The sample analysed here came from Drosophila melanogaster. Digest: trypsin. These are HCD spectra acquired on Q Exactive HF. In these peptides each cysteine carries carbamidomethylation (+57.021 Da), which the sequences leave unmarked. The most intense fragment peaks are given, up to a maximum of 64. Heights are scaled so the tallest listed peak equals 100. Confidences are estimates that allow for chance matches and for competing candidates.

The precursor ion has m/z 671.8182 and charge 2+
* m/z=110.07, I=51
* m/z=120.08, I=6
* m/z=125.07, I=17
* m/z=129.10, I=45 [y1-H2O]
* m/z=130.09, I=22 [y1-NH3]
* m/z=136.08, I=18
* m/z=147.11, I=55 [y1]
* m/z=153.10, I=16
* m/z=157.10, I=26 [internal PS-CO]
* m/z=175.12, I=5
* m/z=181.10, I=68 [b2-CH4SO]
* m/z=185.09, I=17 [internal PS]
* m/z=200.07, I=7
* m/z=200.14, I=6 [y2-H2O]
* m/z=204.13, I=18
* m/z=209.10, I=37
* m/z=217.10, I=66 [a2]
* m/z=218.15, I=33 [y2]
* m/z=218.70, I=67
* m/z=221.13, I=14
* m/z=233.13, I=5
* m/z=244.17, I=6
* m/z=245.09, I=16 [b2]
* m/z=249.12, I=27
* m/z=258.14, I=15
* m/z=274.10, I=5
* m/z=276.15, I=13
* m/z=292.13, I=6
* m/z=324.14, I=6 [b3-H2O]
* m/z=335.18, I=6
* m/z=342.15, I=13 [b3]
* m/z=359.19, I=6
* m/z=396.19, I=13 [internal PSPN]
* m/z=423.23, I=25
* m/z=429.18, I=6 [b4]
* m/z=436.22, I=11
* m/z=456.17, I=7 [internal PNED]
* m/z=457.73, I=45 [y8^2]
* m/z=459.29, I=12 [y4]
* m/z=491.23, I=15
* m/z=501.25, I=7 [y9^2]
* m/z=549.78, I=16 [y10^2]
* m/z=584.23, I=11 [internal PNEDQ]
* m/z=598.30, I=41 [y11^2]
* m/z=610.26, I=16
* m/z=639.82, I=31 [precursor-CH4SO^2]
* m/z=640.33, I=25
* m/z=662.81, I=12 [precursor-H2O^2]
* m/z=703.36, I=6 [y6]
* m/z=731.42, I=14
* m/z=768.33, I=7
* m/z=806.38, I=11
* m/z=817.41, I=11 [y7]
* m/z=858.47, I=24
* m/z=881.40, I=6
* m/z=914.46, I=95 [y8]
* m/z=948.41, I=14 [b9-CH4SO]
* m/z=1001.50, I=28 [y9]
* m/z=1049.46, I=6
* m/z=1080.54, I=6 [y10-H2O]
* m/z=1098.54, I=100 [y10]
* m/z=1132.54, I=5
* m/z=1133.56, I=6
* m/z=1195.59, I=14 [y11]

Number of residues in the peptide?
12 amino acid residues.

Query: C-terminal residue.
That is lysine (K).

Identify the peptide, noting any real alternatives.
1. M[Oxidation]PPSPNEDQIAK (confidence 0.99)

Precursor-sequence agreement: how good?
Theoretical m/z = 671.8190, thus error = -1.2 ppm.

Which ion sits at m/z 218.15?
The ion at m/z 218.15 is y2, corresponding to the last 2 residues (AK), charge 1+.

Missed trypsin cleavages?
None.